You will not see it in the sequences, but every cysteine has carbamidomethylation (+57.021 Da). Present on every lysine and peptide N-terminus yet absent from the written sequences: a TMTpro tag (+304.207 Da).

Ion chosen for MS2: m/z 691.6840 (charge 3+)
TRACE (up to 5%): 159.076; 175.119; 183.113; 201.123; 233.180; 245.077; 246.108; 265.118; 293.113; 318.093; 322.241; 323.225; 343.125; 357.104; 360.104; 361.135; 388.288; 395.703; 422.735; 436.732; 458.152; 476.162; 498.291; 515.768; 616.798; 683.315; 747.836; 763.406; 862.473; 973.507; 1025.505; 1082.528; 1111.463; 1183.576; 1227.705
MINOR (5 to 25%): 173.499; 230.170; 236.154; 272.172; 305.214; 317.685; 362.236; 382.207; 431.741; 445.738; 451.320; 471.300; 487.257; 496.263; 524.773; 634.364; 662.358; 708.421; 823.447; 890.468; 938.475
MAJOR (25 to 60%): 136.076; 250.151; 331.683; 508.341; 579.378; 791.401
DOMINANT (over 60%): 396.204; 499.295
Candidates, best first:
* GHYEVTGSDDEAGK (prob. 99%)
Modified residues: only the fixed ones
Elemental formula: C76[13C]14H139N19[15N]4O32
Matched intensity: 81%
Backbone bonds with an ion: 13 of 13
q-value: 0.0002
Source protein: AHNAK nucleoprotein (Ahnak, A0ABK0LFP9)
Precursor neutral mass: 2072.030 Da
Order not shown by the fragments: none
Peak annotations:
- b4^2, 396.204
- b2, 499.295
- y2, 508.341
- b3^2, 331.683
- Y immonium, 136.076
- b2^2, 250.151
- b4, 791.401
- y3, 579.378
- b5^2, 445.738
- y1, 451.320
- b3, 662.358
- intact tag, 305.214
- b6-H2O^2, 487.257
- b1, 362.236
- a2, 471.300
- y4, 708.421
- b5, 890.468
- b7^2, 524.773
- y5, 823.447
- y6, 938.475
- b6^2, 496.263
- a3, 634.364
- int YE, 293.113
- b10^2, 683.315
- y9, 1183.576
- int SDD, 318.093
- int TGSD, 361.135
- a5, 862.473
- y7, 1025.505
- int VT, 201.123
- y8, 1082.528
- int TG, 159.076
- int DE, 245.077
- b7-H2O^2, 515.768
- a4, 763.406
- b11^2, 747.836
- int TGS, 246.108
- int YE-CO, 265.118
- int VT-H2O, 183.113
- b5-H2O^2, 436.732
- int DDE, 360.104
- b6-H2O, 973.507
- b9-H2O^2, 616.798

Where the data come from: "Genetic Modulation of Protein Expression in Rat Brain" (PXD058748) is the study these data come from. The sample originates from Rattus norvegicus. Whole brain lysed in urea, Lys-C and trypsin digestion, 11-plex or 16-plex TMT labelling, offline basic reversed-phase fractionation, acidic LC-MS/MS on Orbitrap Fusion. Recorded for this sample: material: whole brain. Protease for the digest: trypsin. How were the spectra acquired? On Orbitrap Fusion, using HCD.